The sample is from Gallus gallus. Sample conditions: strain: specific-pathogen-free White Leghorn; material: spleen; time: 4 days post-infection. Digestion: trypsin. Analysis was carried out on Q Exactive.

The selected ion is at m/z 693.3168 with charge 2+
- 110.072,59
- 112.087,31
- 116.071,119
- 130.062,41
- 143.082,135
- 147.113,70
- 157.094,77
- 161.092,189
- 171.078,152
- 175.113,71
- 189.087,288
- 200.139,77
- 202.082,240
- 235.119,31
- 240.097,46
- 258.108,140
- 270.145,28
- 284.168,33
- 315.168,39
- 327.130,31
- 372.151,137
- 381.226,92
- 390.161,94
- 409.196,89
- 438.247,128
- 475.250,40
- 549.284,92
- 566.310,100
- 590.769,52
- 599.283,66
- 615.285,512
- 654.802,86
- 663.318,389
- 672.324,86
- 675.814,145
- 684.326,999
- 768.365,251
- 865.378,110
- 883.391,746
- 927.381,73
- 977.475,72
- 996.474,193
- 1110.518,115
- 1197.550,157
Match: STSNIDSDQGPHK [0.99]
Elemental formula: C55H88N18O24 | Monoisotopic mass: 1384.6219 Da | Intensity explained: 58% | Bond coverage: 9 of 12 | Measured neutral mass: 1384.619 Da
Marked peaks: 110.072: Imm-H, 147.113: y1, 161.092: a2, 171.078: b2-H2O, 189.087: b2, 202.082: SN internal, 235.119: PH internal, 258.108: b3-H2O, 315.168: SNI internal, 372.151: b4-H2O, 381.226: y3, 390.161: b4, 438.247: y4, 549.284: y5-NH3, 566.310: y5, 590.769: y11-NH3²⁺, 599.283: y11²⁺, 663.318: y6-H2O, 768.365: y7, 865.378: y8-H2O, 883.391: y8, 996.474: y9, 1110.518: y10, 1197.550: y11